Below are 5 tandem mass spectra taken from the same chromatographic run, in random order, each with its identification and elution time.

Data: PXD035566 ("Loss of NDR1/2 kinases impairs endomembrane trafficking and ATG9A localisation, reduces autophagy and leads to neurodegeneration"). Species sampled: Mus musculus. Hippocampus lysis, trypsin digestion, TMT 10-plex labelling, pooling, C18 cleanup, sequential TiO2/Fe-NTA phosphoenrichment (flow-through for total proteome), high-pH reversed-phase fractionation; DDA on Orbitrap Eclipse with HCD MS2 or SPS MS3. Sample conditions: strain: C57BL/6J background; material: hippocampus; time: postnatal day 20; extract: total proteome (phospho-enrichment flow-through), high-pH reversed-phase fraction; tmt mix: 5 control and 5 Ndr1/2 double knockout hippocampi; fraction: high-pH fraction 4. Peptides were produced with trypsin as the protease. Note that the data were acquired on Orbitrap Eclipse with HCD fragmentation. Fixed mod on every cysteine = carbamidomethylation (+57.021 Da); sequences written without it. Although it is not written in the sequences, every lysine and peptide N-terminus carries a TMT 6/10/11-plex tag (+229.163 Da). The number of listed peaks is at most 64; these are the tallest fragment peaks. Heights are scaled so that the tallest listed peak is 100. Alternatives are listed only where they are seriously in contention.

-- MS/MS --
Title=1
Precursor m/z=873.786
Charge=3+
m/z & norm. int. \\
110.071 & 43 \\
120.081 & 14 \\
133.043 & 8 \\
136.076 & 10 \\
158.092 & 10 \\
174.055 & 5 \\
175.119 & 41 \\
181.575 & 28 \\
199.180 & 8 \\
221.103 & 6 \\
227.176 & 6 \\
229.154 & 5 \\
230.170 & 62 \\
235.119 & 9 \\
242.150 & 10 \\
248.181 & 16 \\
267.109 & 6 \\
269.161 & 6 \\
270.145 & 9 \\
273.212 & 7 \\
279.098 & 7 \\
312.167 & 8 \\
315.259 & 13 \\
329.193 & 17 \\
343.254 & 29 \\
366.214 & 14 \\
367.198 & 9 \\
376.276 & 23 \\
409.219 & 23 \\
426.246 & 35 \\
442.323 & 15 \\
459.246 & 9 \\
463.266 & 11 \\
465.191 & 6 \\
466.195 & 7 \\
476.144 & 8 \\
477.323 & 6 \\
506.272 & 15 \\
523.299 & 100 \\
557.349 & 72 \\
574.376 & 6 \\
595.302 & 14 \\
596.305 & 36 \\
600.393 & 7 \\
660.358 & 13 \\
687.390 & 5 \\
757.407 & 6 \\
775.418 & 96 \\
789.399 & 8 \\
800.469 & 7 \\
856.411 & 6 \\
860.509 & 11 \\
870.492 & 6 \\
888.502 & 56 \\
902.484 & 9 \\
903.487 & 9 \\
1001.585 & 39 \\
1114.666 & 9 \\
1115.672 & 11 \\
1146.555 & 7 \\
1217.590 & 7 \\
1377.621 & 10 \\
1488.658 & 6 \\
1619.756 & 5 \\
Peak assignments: 175.119 -> y1 +R; 329.193 -> y3 +PG; 426.246 -> y4 +P; 523.299 -> y5 +P; 660.358 -> y6 +H; 789.399 -> y7 +E; 902.484 -> y8 +I; 1146.555 -> y10 +ED; 1217.590 -> y11 +A; 1377.621 -> y12 +C; 343.254 -> b1 +L; 442.323 -> b2 +V; 557.349 -> b3 +D; 775.418 -> b4 +W[Dioxidation]; 888.502 -> b5 +I; 1001.585 -> b6 +I; 1114.666 -> b7 +L; 158.092 -> y1-NH3; 312.167 -> y3-NH3; 409.219 -> y4-NH3; 506.272 -> y5-NH3; 1488.658 -> y13-NH3; 757.407 -> b4-H2O; 870.492 -> b5-H2O; 315.259 -> a1; 860.509 -> a5; 199.180 -> internal II-CO; 227.176 -> internal II; 235.119 -> internal HP; 242.150 -> internal LQ; 267.109 -> internal EH; 476.144 -> internal CAED; 110.071 -> imm(H); 133.043 -> imm(C(cam)); 230.170 -> intact tag; 903.487 -> y8 isotope; 1115.672 -> b7 isotope
What it could be:
  LVDW[Dioxidation]IILQCAEDIEHPPPGR	90%
RT: 149.3 min

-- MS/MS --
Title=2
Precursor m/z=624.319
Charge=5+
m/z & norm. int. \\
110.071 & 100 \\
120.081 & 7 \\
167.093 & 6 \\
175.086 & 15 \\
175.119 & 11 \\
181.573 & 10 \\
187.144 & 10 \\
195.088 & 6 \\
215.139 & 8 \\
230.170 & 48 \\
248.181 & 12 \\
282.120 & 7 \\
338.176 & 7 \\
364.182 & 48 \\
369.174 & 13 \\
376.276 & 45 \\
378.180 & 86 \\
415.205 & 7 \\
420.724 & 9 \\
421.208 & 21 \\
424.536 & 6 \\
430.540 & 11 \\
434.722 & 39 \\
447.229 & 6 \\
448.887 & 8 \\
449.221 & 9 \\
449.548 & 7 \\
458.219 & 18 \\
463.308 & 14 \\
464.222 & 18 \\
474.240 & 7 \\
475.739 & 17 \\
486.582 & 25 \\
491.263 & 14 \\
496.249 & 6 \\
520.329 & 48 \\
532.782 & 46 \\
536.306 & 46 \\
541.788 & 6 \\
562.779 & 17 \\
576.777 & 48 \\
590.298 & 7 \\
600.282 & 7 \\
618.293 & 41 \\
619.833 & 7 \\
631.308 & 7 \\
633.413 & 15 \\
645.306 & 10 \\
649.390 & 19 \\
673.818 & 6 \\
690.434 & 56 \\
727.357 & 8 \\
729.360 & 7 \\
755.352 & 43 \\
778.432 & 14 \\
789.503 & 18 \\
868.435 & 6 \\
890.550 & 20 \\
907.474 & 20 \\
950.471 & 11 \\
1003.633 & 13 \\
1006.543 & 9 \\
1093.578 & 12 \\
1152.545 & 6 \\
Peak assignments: 376.276 -> y1 +K; 536.306 -> y2 +C; 649.390 -> y3 +L; 778.432 -> y4 +E; 907.474 -> y5 +E; 1006.543 -> y6 +V; 1093.578 -> y7 +S; 338.176 -> b3^2 +RCE; 447.229 -> b5^2 +AF; 950.471 -> b6 +G; 475.739 -> b6^2; 1152.545 -> b7 +W[Oxidation]; 576.777 -> b7^2; 645.306 -> b8^2 +H; 430.540 -> b8^3; 464.222 -> b9^3 +T; 729.360 -> b4-NH3; 282.120 -> internal GHS; 110.071 -> imm(H); 120.081 -> imm(F); 230.170 -> intact tag
What it could be:
  RCEAFGW[Oxidation]HTIIVDGHSVEELCK	90%
RT: 78.6 min

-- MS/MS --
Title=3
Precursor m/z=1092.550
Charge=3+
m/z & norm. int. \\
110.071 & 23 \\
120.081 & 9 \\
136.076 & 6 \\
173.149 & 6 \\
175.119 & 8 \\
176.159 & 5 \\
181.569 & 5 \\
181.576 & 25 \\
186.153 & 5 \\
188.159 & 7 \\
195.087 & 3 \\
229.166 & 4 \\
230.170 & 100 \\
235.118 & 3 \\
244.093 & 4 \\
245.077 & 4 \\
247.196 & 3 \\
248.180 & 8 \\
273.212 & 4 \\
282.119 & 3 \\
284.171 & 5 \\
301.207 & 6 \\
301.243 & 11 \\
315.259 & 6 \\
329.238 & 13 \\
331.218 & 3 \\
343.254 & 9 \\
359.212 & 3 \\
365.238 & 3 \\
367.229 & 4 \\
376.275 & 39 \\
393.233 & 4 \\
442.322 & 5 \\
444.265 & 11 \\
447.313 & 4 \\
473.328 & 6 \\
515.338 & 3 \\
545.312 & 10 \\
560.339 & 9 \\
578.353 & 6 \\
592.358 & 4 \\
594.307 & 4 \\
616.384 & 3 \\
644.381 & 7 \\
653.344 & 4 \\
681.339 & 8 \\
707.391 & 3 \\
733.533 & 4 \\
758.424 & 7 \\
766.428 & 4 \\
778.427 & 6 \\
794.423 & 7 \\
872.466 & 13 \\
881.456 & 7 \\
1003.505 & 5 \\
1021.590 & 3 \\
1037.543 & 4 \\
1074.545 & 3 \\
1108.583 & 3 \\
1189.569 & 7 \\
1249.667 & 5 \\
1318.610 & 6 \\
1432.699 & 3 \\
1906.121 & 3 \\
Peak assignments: 376.275 -> y1 +K; 578.353 -> y2 +W[Oxidation]; 707.391 -> y3 +E; 778.427 -> y4 +A; 1249.667 -> y9; 329.238 -> b1 +V; 444.265 -> b2 +D; 545.312 -> b3 +T; 644.381 -> b4 +V; 758.424 -> b5 +N; 872.466 -> b6 +N; 1003.505 -> b7 +M; 1074.545 -> b8 +A; 1189.569 -> b9 +D; 1318.610 -> b10 +E; 560.339 -> y2-H2O; 301.243 -> a1; 616.384 -> a4; 282.119 -> internal SGH; 110.071 -> imm(H); 230.170 -> intact tag
What it could be:
  VDTVNNMADELINSGHSDAATIAEW[Oxidation]K	90%
RT: 129.6 min

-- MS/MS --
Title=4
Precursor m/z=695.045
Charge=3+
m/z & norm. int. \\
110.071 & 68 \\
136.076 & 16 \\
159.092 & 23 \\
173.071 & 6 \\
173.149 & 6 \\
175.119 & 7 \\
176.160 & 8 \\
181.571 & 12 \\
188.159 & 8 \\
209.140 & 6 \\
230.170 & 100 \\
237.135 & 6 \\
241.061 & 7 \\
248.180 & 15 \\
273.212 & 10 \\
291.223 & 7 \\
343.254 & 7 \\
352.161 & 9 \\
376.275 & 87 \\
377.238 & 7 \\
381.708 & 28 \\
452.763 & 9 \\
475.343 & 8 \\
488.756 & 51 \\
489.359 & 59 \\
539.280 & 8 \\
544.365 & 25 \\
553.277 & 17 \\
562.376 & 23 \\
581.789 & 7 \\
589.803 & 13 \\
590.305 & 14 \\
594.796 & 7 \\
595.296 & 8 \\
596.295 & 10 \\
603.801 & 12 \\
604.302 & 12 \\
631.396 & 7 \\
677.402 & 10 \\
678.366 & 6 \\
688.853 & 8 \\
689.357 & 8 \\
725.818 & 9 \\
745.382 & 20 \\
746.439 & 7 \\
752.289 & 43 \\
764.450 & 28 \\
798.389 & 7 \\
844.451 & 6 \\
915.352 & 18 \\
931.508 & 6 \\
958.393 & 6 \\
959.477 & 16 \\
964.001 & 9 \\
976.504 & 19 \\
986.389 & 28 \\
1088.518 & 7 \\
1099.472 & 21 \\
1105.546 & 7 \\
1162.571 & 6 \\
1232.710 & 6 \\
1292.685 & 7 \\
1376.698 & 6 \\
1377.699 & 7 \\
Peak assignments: 376.275 -> y1 +K; 489.359 -> y2 +I; 764.450 -> y4 +GW[Dioxidation]; 377.238 -> b1 +F; 381.708 -> b4^2 +NRD; 976.504 -> b6 +VD; 488.756 -> b6^2; 1105.546 -> b7 +E; 553.277 -> b7^2; 603.801 -> b8^2 +T; 1376.698 -> b10 +IG; 688.853 -> b10^2; 746.439 -> y4-H2O; 745.382 -> b4-NH3; 844.451 -> b5-NH3; 959.477 -> b6-NH3; 1088.518 -> b7-NH3; 594.796 -> b8-H2O^2; 159.092 -> imm(W); 230.170 -> intact tag; 595.296 -> b8-H2O^2 isotope; 604.302 -> b8^2 isotope; 689.357 -> b10^2 isotope; 1377.699 -> b10 isotope
What it could be:
  FNRDVDETIGW[Dioxidation]IK	90%
RT: 94.6 min

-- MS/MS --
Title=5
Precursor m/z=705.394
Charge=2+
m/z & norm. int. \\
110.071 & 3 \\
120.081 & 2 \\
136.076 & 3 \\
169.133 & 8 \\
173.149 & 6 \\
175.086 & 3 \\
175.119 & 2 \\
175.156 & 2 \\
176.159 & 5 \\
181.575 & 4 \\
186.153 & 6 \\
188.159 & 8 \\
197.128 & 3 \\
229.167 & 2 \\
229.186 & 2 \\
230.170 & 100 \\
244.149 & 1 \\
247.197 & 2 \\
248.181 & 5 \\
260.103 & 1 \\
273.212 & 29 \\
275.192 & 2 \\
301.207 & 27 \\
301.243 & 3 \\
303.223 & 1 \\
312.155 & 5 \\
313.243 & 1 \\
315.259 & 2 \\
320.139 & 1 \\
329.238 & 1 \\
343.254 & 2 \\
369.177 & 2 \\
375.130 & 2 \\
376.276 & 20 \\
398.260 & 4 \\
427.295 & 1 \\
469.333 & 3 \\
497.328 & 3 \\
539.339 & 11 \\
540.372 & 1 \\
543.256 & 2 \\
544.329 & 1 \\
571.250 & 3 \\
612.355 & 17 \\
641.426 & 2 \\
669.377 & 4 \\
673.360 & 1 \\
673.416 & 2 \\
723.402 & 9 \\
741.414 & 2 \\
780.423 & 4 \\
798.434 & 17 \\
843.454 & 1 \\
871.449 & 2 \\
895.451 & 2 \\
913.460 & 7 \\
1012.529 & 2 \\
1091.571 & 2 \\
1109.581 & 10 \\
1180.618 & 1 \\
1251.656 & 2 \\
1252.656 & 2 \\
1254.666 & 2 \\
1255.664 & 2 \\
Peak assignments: 376.276 -> y1 +K; 539.339 -> y2 +Y; 741.414 -> y3 +W[Oxidation]; 798.434 -> y4 +G; 913.460 -> y5 +D; 1012.529 -> y6 +V; 1109.581 -> y7 +P; 301.207 -> b1 +A; 398.260 -> b2 +P; 497.328 -> b3 +V; 612.355 -> b4 +D; 669.377 -> b5 +G; 871.449 -> b6 +W[Oxidation]; 723.402 -> y3-H2O; 780.423 -> y4-H2O; 895.451 -> y5-H2O; 1091.571 -> y7-H2O; 273.212 -> a1; 469.333 -> a3; 843.454 -> a6; 169.133 -> internal PV-CO; 197.128 -> internal PV; 260.103 -> internal GW[Oxidation]; 312.155 -> internal PVD; 369.177 -> internal PVDG; 375.130 -> internal DGW[Oxidation]; 571.250 -> internal PVDGW[Oxidation]; 136.076 -> imm(Y); 230.170 -> intact tag
What it could be:
  APVDGW[Oxidation]YK	90%
RT: 65.5 min